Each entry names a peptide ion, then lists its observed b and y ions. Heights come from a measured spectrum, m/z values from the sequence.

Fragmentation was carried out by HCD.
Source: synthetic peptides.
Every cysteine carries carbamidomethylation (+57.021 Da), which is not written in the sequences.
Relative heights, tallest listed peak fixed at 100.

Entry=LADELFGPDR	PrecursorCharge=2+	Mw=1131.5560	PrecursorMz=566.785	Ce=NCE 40
175.119 100 y1+;
185.128 45 b2+;
300.155 25 b3+;
387.199 12 y3+;
429.198 9 b4+;
444.220 39 y4+;
591.289 47 y5+;
704.373 22 y6+;
833.415 17 y7+;
948.442 24 y8+;
1019.479 18 y9+

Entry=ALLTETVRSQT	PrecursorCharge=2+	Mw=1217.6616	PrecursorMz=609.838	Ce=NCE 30
120.066 5 y1+;
185.128 99 b2+;
248.124 1 y2+;
298.213 27 b3+;
335.156 3 y3+;
346.190 1 y6++;
399.260 13 b4+;
410.712 1 y7++;
442.764 1 b8++;
461.235 3 y8++;
486.280 1 b9++;
491.257 22 y4+;
517.777 5 y9++;
528.303 3 b5+;
550.309 1 b10++;
574.320 1 y10++;
590.326 22 y5+;
629.350 2 b6+;
691.373 54 y6+;
728.419 1 b7+;
820.416 59 y7+;
884.520 7 b8+;
921.464 100 y8+;
971.552 2 b9+;
1034.548 37 y9+;
1099.611 2 b10+;
1147.632 1 y10+

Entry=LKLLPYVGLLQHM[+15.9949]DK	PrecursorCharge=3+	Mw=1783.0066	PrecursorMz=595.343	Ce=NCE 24
147.113 5 y1+;
242.186 23 b2+;
355.270 10 b3+;
394.192 1 y6++;
409.175 1 y3+;
414.273 1 b7++;
468.354 10 b4+;
479.245 4 y8++;
528.779 1 y9++;
546.234 6 y4+;
610.311 1 y10++;
658.837 88 y11++;
674.293 7 y5+;
715.379 34 y12++;
728.471 2 b6+;
771.921 100 y13++;
787.377 5 y6+;
819.458 5 b14++;
884.560 3 b8+;
957.482 10 y8+;
997.644 4 b9+;
1056.551 3 y9+;
1316.667 1 y11+

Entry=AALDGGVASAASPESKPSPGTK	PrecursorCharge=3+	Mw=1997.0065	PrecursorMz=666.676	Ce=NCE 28
143.081 30 b2+;
147.113 9 y1+;
248.160 4 y2+;
256.166 16 b3+;
371.193 12 b4+;
402.235 7 y4+;
428.214 3 b5+;
485.235 3 b6+;
514.275 10 y10++;
557.791 13 y11++;
584.304 6 b7+;
586.320 10 y6+;
593.309 9 y12++;
628.828 16 y13++;
655.341 4 b8+;
672.344 29 y14++;
707.862 75 y15++;
757.396 26 y16++;
785.907 23 y17++;
814.418 73 y18++;
871.931 100 y19++;
928.473 36 y20++;
1027.542 21 y10+;
1114.574 13 y11+;
1185.611 9 y12+